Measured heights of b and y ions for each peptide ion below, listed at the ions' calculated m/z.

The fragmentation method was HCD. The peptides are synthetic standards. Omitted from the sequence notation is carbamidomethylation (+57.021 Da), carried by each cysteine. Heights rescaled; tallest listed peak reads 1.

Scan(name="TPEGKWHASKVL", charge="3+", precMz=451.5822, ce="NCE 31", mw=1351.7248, mass=[132.102,199.108,231.170,327.700,328.150,359.265,418.706,446.297,454.225,484.787,497.741,513.298,517.334,561.788,577.819,611.322,626.346,654.393,840.473,907.442,1025.589], height=[0.73,0.68,0.27,0.23,0.09,0.09,0.05,0.09,0.14,0.09,0.05,0.82,0.32,0.45,1.00,0.32,0.68,0.18,0.09,0.05,0.09], label=["y_1","b_2","y_2","y_6(2+)","b_3","y_3","b_7(2+)","y_4","b_8(2+)","y_8(2+)","b_9(2+)","y_9(2+)","y_5","b_10(2+)","y_10(2+)","b_11(2+)","y_11(2+)","y_6","y_7","b_8","y_9"])

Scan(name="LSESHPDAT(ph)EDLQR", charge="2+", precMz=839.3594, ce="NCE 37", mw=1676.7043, mass=[175.119,201.123,303.178,416.262,417.198,531.289,554.257,562.735,660.331,766.337,837.374,1124.462], height=[0.42,0.14,0.13,1.00,0.06,0.29,0.54,0.05,0.31,0.10,0.06,0.28], label=["y_1","b_2","y_2","y_3","b_4","y_4","b_5","y_9(2+)","y_5","b_7","b_8","y_9"])

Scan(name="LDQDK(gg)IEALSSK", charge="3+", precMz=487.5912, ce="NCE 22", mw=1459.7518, mass=[147.113,229.118,234.145,253.153,317.674,321.177,357.177,357.674,374.216,414.217,434.261,472.204,478.738,495.285,505.298,514.256,552.798,616.828,634.341,674.341,714.342,747.425,827.426,956.468,1027.505], height=[0.03,0.18,0.06,0.02,0.03,0.20,0.05,0.11,0.10,0.12,0.23,0.08,0.13,0.05,0.67,0.09,0.08,0.15,1.00,0.41,0.37,0.13,0.16,0.02,0.04], label=["y_1","b_2","y_2","y_5(2+)","y_6(2+)","y_3","b_3","b_5(2+)","y_7(2+)","b_6(2+)","y_4","b_4","b_7(2+)","y_8(2+)","y_5","b_8(2+)","y_9(2+)","y_10(2+)","y_6","y_11(2+)","b_5","y_7","b_6","b_7","b_8"])

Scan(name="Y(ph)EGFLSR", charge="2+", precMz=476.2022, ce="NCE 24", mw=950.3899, mass=[175.119,262.151,373.080,375.235,430.101,522.303,577.169,579.325,690.253,708.367], height=[0.04,0.21,0.35,0.29,0.10,0.09,0.03,1.00,0.01,0.08], label=["y_1","y_2","b_2","y_3","b_3","y_4","b_4","y_5","b_5","y_6"])